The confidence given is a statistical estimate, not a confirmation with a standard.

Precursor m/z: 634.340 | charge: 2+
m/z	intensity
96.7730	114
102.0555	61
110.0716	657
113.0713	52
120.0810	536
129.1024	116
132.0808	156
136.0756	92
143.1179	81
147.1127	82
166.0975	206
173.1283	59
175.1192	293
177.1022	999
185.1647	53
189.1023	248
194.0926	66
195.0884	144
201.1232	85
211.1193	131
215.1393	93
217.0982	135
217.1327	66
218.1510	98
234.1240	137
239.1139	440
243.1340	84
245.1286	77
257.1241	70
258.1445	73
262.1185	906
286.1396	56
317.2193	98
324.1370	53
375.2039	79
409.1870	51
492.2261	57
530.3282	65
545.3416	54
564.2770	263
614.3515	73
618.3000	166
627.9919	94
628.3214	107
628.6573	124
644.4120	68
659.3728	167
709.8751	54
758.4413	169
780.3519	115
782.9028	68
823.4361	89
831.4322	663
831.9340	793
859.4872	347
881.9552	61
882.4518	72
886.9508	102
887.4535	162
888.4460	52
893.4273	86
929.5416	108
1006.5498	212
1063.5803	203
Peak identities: y1 (147.1127) | y2 (218.1510) | y3 (317.2193) | y5 (530.3282) | y6 (659.3728) | y7 (758.4413) | y8 (859.4872) | y9 (1006.5498) | y10 (1063.5803) | b2 (262.1185) | b3 (409.1870) | y1-18 (129.1024) | y2-17 (201.1232) | b4-18 (492.2261) | a1 (177.1022) | a2 (234.1240) | imm(E) (102.0555) | imm(F) (120.0810)
Peptide call: [Carbamidomethyl]-FGFTVENVVAK 85%; or anything else 15%
Modifications: carbamidomethylation on the N-terminus
Monoisotopic mass: 1266.6608 Da
Backbone bonds with an ion: 9 of 10
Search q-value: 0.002
Neutral mass: 1266.665 Da
Order taken from the database: N7-V8

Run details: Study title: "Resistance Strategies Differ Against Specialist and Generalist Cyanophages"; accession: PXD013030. Digestion of the proteins employed trypsin. Instrument: Q Exactive; fragmentation: HCD.